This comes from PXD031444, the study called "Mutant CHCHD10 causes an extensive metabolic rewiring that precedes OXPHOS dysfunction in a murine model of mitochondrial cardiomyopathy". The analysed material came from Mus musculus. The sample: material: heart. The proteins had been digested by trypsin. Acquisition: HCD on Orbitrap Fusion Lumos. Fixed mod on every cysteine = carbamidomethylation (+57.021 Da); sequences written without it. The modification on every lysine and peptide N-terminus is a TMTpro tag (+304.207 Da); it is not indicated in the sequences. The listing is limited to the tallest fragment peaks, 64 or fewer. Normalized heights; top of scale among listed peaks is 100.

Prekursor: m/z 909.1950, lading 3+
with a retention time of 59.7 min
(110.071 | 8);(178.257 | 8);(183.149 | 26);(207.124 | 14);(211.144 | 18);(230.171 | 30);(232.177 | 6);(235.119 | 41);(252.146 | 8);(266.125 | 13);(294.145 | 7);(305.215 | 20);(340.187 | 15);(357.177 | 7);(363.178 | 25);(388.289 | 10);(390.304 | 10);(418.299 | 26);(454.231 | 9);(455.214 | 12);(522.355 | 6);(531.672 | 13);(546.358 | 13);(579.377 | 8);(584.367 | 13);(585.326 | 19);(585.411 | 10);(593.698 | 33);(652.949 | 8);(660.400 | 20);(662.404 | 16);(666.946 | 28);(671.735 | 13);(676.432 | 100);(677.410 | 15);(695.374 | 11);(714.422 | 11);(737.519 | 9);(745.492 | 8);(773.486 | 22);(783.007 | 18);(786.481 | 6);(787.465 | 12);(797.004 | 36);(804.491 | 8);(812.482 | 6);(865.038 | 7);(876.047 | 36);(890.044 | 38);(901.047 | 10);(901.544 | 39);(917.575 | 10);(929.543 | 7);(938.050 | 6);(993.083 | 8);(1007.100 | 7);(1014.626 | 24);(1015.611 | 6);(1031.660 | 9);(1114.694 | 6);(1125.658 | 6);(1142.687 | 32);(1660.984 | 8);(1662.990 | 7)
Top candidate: KKYPYWPHQPIENL
Estimated probability: 0.99
Formula: C112[13C]21H200N24[15N]6O30 | Theoretical neutral mass: 2724.5573 Da | Intensity explained: 19% | Cleavages seen: 7 of 13 | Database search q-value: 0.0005 | Neutral mass: 2724.563 Da | Residues the ladder does not order: P4-Y5, P7-H8, P10-L14
Fragment annotation:
| m/z | ion |
|---|---|
| 890.044 | b6(2+) |
| 797.004 | b5(2+) |
| 666.946 | b3(2+) |
| 305.215 | intact tag |
| 585.326 | y5 |
| 695.374 | y6-18 |
| 585.411 | b2(2+) |
| 737.519 | b1 |
| 110.071 | immonium H |
| 1007.100 | b8(2+) |
| 357.177 | y3-18 |